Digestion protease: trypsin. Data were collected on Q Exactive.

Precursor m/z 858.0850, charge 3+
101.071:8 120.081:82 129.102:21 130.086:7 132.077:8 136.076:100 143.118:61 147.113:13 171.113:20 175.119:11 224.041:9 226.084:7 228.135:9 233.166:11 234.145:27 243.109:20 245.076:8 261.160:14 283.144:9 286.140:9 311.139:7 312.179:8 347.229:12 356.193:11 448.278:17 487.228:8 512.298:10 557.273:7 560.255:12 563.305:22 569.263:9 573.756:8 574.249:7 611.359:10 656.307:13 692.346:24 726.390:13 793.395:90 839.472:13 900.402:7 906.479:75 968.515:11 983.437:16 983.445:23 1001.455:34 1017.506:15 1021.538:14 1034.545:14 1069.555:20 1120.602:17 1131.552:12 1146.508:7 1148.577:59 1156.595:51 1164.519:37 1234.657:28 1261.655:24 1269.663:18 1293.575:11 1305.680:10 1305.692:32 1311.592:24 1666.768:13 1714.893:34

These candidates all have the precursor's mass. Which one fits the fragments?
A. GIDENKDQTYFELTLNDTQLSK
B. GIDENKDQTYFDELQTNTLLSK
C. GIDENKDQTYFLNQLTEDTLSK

C, peptide GIDENKDQTYFLNQLTEDTLSK.

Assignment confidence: high, 99%
Annotation: 101.071 -> imm(Q) | 120.081 -> imm(F) | 129.102 -> y1-H2O | 130.086 -> y1-NH3 | 136.076 -> imm(Y) | 143.118 -> a2 | 147.113 -> y1 | 171.113 -> b2 | 228.135 -> internal LN | 233.166 -> internal FL-CO | 234.145 -> y2 | 243.109 -> internal NQ | 245.076 -> internal DE | 261.160 -> internal FL | 283.144 -> internal YF-CO | 286.140 -> b3 | 311.139 -> internal YF | 347.229 -> y3 | 356.193 -> internal LNQ | 448.278 -> y4 | 563.305 -> y5 | 573.756 -> b10-H2O^2+ | 574.249 -> b10-NH3^2+ | 692.346 -> y6 | 793.395 -> y7 | 900.402 -> b8 | 906.479 -> y8 | 983.445 -> b9-H2O | 1001.455 -> b9 | 1017.506 -> y9-NH3 | 1034.545 -> y9 | 1131.552 -> y10-NH3 | 1146.508 -> b10-H2O | 1148.577 -> y10 | 1164.519 -> b10 | 1261.655 -> y11 | 1293.575 -> b11-H2O | 1311.592 -> b11 | 1666.768 -> b14